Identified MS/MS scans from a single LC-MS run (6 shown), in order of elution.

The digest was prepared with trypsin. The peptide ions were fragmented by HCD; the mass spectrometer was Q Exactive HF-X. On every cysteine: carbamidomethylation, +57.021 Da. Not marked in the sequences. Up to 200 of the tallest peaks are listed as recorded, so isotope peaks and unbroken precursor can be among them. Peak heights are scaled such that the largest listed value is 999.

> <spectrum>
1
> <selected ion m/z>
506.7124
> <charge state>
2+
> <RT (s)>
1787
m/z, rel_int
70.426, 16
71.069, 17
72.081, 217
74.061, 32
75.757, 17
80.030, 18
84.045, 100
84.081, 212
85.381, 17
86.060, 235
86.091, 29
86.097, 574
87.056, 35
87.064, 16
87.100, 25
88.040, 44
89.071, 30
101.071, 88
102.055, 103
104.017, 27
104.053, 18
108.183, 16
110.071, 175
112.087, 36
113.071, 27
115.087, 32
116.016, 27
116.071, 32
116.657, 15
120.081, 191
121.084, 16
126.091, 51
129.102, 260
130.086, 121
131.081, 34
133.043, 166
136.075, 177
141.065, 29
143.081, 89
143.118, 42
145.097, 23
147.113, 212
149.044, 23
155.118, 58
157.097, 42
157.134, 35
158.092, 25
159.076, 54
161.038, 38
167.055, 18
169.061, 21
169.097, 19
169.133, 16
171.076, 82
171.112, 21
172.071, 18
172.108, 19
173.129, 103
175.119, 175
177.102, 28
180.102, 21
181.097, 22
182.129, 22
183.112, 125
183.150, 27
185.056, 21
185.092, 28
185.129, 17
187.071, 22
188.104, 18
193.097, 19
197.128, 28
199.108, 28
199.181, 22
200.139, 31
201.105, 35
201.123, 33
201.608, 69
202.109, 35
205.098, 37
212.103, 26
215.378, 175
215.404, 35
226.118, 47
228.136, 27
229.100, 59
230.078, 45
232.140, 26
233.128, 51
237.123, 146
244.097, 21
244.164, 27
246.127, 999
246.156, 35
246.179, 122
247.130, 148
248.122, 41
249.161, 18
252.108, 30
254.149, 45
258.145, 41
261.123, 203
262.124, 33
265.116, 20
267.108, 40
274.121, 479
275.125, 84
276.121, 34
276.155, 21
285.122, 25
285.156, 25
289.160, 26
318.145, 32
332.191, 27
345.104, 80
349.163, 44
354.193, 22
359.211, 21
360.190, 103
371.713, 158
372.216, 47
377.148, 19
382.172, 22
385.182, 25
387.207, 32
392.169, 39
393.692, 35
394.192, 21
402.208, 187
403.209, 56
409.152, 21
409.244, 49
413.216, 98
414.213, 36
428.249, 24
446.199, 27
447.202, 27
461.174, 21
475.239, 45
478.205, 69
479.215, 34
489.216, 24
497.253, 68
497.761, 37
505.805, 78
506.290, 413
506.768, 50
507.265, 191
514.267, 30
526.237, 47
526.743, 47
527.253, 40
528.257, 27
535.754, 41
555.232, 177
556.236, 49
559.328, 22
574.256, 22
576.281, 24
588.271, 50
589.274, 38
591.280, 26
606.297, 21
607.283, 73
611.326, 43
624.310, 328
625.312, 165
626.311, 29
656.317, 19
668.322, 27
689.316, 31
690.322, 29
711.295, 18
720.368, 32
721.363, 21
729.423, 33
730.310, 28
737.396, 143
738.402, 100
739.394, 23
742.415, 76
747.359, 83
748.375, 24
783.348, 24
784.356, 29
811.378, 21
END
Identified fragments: 86.097 = imm L/I | 87.056 = imm N | 87.100 = imm L/I iso1 | 88.040 = a1 | 112.087 = imm R-NH3 | 133.043 = imm C(cam) | 136.075 = imm Y | 158.092 = y1-NH3 | 175.119 = y1 | 230.078 = b2 | 232.140 = y2 | 345.104 = b3 | 392.169 = y3 | 555.232 = y4 | 556.236 = y4 iso1 | 668.322 = y5 | 783.348 = y6
Best hit: DNDIYCGR
Estimated confidence: high
Elemental formula: C40H61N13O16S
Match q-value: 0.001

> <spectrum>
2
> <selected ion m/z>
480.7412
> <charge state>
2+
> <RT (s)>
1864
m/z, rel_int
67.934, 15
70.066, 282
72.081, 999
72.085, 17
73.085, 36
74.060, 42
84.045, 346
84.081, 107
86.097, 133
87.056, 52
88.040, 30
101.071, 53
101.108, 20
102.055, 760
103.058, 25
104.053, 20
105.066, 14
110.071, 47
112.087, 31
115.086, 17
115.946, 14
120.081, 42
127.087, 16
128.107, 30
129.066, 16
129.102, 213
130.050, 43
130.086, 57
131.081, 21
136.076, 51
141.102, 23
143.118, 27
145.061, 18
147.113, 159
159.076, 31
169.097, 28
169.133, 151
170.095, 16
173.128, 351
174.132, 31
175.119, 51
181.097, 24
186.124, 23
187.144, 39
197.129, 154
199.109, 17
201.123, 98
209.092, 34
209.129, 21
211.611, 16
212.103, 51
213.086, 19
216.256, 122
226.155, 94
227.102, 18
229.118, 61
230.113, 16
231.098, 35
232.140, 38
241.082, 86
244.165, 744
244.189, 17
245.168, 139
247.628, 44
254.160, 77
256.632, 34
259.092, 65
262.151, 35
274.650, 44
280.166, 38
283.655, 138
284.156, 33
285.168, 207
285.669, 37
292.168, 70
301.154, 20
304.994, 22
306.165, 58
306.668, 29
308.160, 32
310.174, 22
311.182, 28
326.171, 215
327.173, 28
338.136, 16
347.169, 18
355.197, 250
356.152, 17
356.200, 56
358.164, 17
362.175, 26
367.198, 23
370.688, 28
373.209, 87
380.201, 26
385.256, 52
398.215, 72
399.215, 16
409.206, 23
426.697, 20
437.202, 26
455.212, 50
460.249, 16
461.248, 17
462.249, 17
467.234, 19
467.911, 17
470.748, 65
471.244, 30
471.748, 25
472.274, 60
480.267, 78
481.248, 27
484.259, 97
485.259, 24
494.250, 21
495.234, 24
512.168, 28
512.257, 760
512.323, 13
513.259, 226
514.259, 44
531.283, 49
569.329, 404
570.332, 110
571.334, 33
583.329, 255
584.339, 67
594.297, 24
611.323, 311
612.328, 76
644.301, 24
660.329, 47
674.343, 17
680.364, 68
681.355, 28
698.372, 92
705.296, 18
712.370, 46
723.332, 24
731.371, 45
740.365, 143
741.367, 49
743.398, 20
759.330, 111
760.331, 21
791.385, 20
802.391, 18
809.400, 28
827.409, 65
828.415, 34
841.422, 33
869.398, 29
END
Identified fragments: 84.045 = imm E-H2O | 86.097 = imm L/I | 88.040 = imm D | 102.055 = imm E | 103.058 = imm E iso1 | 112.087 = imm R-NH3 | 131.081 = a2 | 159.076 = b2 | 175.119 = y1 | 212.103 = b3-H2O | 230.113 = b3 | 232.140 = y2 | 301.154 = b4 | 347.169 = y3 | 460.249 = y4 | 531.283 = y5 | 660.329 = y6 | 731.371 = y7 | 802.391 = y8
Best hit: ASAAEALDGR
Estimated confidence: high
Elemental formula: C38H65N13O16
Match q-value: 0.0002
Another precursor seems to contribute: RPGSNVEEPVEPK (3+, m/z 479.92): 147.113 = y1 | 244.165 = y2 | 254.160 = b2 | 311.182 = b3 | 373.209 = y3 | 398.215 = b4 | 472.274 = y4 | 512.257 = b5 | 569.329 = y5 | 611.323 = b6 | 698.372 = y6 | 740.365 = b7 | 827.409 = y7

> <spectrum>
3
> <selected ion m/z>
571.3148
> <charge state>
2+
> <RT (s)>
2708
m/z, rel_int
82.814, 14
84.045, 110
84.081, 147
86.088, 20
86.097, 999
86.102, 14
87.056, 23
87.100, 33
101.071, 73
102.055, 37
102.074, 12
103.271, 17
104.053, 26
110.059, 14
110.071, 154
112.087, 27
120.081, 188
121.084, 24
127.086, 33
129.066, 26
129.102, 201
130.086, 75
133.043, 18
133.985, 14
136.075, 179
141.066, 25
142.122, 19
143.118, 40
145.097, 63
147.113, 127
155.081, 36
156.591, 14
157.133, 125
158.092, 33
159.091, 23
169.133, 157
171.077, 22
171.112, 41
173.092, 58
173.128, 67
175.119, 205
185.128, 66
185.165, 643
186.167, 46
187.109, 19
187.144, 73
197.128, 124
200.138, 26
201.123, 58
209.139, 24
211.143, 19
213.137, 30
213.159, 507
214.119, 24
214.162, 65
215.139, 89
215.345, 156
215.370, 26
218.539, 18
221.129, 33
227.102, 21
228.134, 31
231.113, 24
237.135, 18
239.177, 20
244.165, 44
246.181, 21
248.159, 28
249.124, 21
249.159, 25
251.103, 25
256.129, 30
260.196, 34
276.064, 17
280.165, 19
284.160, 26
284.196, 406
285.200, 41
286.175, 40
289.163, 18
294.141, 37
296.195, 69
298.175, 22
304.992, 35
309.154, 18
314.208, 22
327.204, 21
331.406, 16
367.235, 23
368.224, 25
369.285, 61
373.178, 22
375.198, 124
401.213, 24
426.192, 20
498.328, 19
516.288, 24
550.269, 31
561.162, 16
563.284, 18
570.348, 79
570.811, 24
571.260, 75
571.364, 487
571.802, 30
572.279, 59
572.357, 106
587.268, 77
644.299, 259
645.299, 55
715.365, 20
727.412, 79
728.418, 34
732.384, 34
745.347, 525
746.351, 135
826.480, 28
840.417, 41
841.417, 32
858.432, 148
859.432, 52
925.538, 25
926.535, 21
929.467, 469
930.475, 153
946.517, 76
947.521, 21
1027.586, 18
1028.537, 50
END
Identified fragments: 84.045 = imm E-H2O | 86.097 = imm L/I | 87.100 = imm L/I iso1 | 102.055 = imm E | 112.087 = imm R-NH3 | 127.086 = internal-GP-CO | 143.118 = internal-VA-CO | 155.081 = internal-GP | 157.133 = internal-AI-CO | 158.092 = y1-NH3 | 171.112 = internal-VA | 175.119 = y1 | 185.128 = internal-AI | 185.165 = a2 | 186.167 = a2 iso1 | 187.144 = internal-IT-CO | 197.128 = internal-IT-H2O | 213.159 = b2 | 214.162 = b2 iso1 | 215.139 = internal-IT | 256.129 = internal-TGP | 284.196 = b3 | 285.200 = b3 iso1 | 286.175 = internal-AIT | 294.141 = y5 2+ | 373.178 = y7 2+ | 375.198 = y3 | 498.328 = b5 | 644.299 = y6 | 645.299 = y6 iso1 | 745.347 = y7 | 746.351 = y7 iso1 | 840.417 = y8-H2O | 841.417 = y8-H2O iso1 | 858.432 = y8 | 859.432 = y8 iso1 | 929.467 = y9 | 930.475 = y9 iso1 | 1028.537 = y10
Best hit: IVAITGPDAER
Estimated confidence: very high
Elemental formula: C49H84N14O17
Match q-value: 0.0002

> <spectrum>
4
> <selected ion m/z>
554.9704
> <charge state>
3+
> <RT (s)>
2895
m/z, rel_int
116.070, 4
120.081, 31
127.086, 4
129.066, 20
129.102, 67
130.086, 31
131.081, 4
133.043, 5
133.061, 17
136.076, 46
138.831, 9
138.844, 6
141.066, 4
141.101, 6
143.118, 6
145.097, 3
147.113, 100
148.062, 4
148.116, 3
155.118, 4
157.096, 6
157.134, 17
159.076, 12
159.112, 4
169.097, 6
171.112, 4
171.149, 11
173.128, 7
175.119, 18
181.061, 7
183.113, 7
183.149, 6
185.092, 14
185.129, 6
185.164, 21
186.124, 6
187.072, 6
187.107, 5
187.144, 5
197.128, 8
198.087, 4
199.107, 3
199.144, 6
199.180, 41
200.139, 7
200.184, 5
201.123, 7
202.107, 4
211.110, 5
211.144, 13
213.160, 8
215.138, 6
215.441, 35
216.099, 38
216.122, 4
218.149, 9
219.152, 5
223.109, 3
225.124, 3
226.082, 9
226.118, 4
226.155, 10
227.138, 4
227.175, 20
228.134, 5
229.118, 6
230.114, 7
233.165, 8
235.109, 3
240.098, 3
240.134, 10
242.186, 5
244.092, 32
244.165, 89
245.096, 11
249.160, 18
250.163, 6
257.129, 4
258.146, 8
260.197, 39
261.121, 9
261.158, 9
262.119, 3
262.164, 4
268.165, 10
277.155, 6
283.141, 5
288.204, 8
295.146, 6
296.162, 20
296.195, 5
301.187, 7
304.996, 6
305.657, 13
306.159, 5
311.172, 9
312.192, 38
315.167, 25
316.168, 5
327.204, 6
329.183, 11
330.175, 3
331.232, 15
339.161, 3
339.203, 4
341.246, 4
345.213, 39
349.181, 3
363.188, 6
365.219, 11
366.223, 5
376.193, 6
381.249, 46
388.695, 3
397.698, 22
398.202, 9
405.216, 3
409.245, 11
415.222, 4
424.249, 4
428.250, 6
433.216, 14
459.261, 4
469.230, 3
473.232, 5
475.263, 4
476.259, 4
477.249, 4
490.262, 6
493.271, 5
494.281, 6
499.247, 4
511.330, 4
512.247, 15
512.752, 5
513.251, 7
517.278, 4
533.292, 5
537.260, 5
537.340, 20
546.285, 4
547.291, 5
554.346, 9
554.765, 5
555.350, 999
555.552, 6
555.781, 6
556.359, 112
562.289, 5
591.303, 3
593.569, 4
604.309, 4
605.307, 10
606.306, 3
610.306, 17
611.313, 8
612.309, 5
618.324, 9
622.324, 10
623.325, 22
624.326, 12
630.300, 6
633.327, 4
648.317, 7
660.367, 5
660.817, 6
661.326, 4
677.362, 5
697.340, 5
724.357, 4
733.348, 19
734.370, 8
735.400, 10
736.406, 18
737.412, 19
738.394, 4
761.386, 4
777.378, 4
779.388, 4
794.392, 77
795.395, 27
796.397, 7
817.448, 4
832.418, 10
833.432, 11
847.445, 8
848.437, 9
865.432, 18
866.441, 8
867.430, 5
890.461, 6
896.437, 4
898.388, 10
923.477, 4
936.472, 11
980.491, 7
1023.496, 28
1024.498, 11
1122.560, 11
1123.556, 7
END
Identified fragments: 175.119 = y1 | 199.180 = a2 | 200.184 = a2 iso1 | 227.175 = b2 | 257.129 = y4 2+ | 296.195 = b3-H2O | 305.657 = y5 2+ | 306.159 = y5 2+ iso1 | 376.193 = y3 | 388.695 = y7-H2O 2+ | 397.698 = y7 2+ | 398.202 = y7 2+ iso1 | 424.249 = b4-H2O | 433.216 = y8 2+ | 512.247 = y10 2+ | 512.752 = y10 2+ iso1 | 513.251 = y10 2+ iso2 | 610.306 = y5 | 611.313 = y5 iso1 | 697.340 = y6 | 794.392 = y7 | 795.395 = y7 iso1 | 796.397 = y7 iso2 | 865.432 = y8 | 866.441 = y8 iso1 | 936.472 = y9 | 1023.496 = y10 | 1024.498 = y10 iso1 | 1122.560 = y11 | 1123.556 = y11 iso1
Best hit: LLSQVVSAAPSPHSNR
Estimated confidence: very high
Elemental formula: C71H119N23O23
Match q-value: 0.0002

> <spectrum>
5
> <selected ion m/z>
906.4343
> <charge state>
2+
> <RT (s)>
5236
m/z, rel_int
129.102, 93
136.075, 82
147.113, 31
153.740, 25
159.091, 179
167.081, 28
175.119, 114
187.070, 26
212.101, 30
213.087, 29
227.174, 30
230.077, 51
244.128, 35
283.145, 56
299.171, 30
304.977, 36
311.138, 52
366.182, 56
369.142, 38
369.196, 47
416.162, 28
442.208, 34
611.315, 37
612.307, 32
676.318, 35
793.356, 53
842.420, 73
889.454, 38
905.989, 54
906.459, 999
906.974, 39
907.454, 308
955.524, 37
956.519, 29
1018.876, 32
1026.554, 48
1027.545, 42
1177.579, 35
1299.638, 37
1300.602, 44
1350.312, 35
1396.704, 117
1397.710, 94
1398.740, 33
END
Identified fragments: 159.091 = imm W | 175.119 = y1 | 230.077 = b2 | 369.196 = y3 | 416.162 = b3 | 442.208 = internal-PSWA | 842.420 = y7 | 955.524 = y8 | 956.519 = y8 iso1 | 1026.554 = y9 | 1299.638 = y11 | 1396.704 = y12 | 1397.710 = y12 iso1
Best hit: DNWPSWALTSWVHGR
Estimated confidence: very high
Elemental formula: C84H114N24O22
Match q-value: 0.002

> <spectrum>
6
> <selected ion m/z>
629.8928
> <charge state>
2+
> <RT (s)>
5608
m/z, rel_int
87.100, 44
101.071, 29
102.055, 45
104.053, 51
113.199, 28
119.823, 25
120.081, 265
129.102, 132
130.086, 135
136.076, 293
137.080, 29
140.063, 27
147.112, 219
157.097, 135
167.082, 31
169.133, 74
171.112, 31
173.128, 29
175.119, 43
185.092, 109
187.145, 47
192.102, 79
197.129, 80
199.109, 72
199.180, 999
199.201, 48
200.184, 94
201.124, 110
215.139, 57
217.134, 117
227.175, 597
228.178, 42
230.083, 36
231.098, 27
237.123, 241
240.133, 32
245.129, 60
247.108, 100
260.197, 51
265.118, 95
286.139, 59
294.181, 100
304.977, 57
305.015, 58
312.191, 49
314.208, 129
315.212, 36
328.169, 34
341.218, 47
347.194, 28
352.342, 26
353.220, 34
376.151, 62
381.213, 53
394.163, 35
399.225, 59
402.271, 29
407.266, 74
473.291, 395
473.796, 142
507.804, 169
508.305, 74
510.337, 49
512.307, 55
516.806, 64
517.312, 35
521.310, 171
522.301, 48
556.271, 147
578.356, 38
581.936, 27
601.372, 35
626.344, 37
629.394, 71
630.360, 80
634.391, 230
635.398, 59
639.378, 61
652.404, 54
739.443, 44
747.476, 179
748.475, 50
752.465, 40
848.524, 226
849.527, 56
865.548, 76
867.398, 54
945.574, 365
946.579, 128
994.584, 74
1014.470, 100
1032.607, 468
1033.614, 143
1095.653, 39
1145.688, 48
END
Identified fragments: 120.081 = imm F | 129.102 = y1-H2O | 130.086 = y1-NH3 | 147.112 = y1 | 157.097 = internal-SP-CO | 167.082 = internal-SP-H2O | 171.112 = internal-PT-CO | 173.128 = internal-LS-CO | 185.092 = internal-SP | 187.145 = internal-TL-CO | 197.129 = internal-TL-H2O | 199.109 = internal-PT | 199.180 = a2 | 200.184 = a2 iso1 | 201.124 = internal-LS | 215.139 = internal-TL | 227.175 = b2 | 228.178 = b2 iso1 | 286.139 = internal-SPT | 294.181 = y2 | 312.191 = internal-PTL | 314.208 = b3 | 315.212 = b3 iso1 | 341.218 = internal-LLN | 399.225 = internal-LSPT | 407.266 = y3 | 473.291 = y8 2+ | 473.796 = y8 2+ iso1 | 507.804 = y9-H2O 2+ | 508.305 = y9-H2O 2+ iso1 | 512.307 = b5 | 516.806 = y9 2+ | 517.312 = y9 2+ iso1 | 521.310 = y4 | 634.391 = y5 | 635.398 = y5 iso1 | 652.404 = internal-PTLLNL | 747.476 = y6 | 748.475 = y6 iso1 | 848.524 = y7 | 849.527 = y7 iso1 | 945.574 = y8 | 946.579 = y8 iso1 | 1032.607 = y9 | 1033.614 = y9 iso1 | 1095.653 = b10-NH3 | 1145.688 = y10
Best hit: LLSPTLLNLFK
Estimated confidence: very high
Elemental formula: C61H103N13O15
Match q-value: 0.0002